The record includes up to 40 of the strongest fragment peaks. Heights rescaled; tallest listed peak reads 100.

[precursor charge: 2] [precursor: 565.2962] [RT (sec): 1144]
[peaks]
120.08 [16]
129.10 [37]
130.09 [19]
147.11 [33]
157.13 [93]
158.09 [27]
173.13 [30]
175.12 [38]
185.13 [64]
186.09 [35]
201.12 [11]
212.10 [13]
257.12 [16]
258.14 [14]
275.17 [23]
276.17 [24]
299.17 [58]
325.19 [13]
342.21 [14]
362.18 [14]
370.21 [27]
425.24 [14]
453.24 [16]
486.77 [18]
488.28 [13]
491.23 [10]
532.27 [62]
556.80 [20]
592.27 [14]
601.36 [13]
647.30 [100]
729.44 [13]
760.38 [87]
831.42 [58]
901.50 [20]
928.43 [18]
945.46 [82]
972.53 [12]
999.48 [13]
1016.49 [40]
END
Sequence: LANALDGAEQK, firm, 99%
Modifications: none; Monoisotopic mass: 1128.5775 Da; Precursor error: +0.3 ppm; Matched intensity: 73%; Bonds covered: 8 of 10; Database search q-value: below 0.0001; Protein match: Probable histone chaperone asf-1 (unc-85, Q19326); Protein's organism: Caenorhabditis elegans; Observed mass: 1128.578 Da
Labelled peaks: y1 = 147.11, y2 = 275.17, y5 = 532.27, y6 = 647.30, y7 = 760.38, y8 = 831.42, y9 = 945.46, y10 = 1016.49, b2 = 185.13, b3 = 299.17, b4 = 370.21, y1-H2O = 129.10, y1-NH3 = 130.09, y2-NH3 = 258.14, y9-NH3 = 928.43, a2 = 157.13, a4 = 342.21, internal AN-CO = 158.09, internal AN = 186.09, internal ANA = 257.12

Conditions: Sampled organism(s): Caenorhabditis elegans. Sample conditions: material: embryos; treatment: heat stress (26 °C); extract: GFP-Trap immunoprecipitation. Protease used: trypsin. The spectra come from Orbitrap Exploris 480, and fragmentation was by HCD.